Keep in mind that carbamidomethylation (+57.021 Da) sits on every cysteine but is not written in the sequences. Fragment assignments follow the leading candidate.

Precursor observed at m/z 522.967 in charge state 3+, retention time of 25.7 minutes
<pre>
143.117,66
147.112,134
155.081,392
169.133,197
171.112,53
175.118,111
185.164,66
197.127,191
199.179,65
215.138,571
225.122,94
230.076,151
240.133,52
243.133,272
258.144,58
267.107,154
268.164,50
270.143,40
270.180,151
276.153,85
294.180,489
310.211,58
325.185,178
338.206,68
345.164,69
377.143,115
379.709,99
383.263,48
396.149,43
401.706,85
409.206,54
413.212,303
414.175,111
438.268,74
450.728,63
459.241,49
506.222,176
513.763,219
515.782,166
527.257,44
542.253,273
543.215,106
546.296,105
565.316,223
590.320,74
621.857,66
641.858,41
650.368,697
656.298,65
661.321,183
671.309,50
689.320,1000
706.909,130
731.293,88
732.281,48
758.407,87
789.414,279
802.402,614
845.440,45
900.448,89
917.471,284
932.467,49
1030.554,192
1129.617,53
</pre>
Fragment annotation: 175.118 (y1); 546.296 (y4); 661.321 (y5); 789.414 (y6); 917.471 (y7); 459.241 (y7++); 1030.554 (y8); 515.782 (y8++); 1129.617 (y9); 565.316 (y9++); 621.857 (y10++); 650.368 (y11++); 706.909 (y12++); 155.081 (b2); 268.164 (b3); 325.185 (b4); 438.268 (b5); 900.448 (y7-NH3); 450.728 (y7-NH3++); 641.858 (y11-NH3++); 270.180 (internal GIV); 383.263 (internal IGIV)
ID: [Delta:H(2)C(2)]-AGIGIVIQKDENKR
Certainty: 85%
Modified residues: an acetaldehyde adduct on the N-terminus
Backbone bonds with an ion: 10 of 13
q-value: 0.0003
Organism: Flavobacterium johnsoniae
Order taken from the database: A1-G2, E11-K13

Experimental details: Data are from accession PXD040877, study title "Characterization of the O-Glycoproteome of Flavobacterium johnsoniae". Species of origin: Flavobacterium johnsoniae UW101. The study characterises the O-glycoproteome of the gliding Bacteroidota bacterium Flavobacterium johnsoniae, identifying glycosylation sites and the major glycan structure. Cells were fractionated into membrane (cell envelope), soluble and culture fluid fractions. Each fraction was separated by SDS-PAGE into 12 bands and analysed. Experimental condition: strain: UW101; material: soluble fraction; extract: SDS-PAGE gel bands, trypsin digest. The peptides come from proteins digested with trypsin. Instrument of acquisition: Orbitrap Fusion Lumos.